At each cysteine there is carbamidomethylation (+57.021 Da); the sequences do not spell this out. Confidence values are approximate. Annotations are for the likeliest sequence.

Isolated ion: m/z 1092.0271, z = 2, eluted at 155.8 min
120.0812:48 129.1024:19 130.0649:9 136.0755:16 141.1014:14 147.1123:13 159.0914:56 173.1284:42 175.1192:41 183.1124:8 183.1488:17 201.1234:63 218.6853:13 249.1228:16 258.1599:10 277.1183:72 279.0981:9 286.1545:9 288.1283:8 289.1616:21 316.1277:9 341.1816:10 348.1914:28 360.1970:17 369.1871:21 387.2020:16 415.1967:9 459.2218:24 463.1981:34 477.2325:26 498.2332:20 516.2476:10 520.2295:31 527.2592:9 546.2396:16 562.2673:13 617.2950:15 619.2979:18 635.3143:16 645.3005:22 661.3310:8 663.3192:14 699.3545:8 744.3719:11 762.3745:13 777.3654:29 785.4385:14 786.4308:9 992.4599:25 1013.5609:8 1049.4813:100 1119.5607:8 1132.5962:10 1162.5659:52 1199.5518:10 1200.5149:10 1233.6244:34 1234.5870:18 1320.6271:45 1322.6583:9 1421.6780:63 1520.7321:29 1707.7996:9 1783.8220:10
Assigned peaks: 175.12 -> y1 +R, 289.16 -> y3 +GG, 360.20 -> y4 +A, 520.23 -> y5 +C, 619.30 -> y6 +V, 777.37 -> y8 +GT, 992.46 -> y10 +SQ, 1049.48 -> y11 +G, 1162.57 -> y12 +L, 617.30 -> y13++ +A, 1320.63 -> y14 +S, 1421.68 -> y15 +T, 1520.73 -> y16 +V, 201.12 -> b2 +TV, 348.19 -> b3 +F, 477.23 -> b4 +E, 663.32 -> b5 +W, 762.37 -> b6 +V, 516.25 -> y11-H2O++, 183.11 -> b2-H2O, 459.22 -> b4-H2O, 645.30 -> b5-H2O, 744.37 -> b6-H2O, 173.13 -> a2, 635.31 -> a5, 249.12 -> internal FE-CO, 258.16 -> internal WV-CO, 277.12 -> internal FE, 286.15 -> internal WV, 316.13 -> internal EW, 387.20 -> internal WVT, 415.20 -> internal EWV, 463.20 -> internal FEW, 562.27 -> internal VFEW, 120.08 -> Imm-F, 159.09 -> Imm-W
Rank 1: TVFEWVTSALGSQGTVCAGGR, 99%
Modifications: only the fixed ones
Molecular formula: C94H147N27O31S
Calculated mass: 2182.0477 Da
Explained intensity: 75%

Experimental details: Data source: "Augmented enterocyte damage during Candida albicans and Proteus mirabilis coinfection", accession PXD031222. Species listed for the study: Candida albicans and Proteus mirabilis HI4320. Experimental condition: strain: HI4320; medium: KBM cell culture medium; treatment: none (unconditioned medium); time: 5 h. enzyme=trypsin. Data were collected on Q Exactive HF.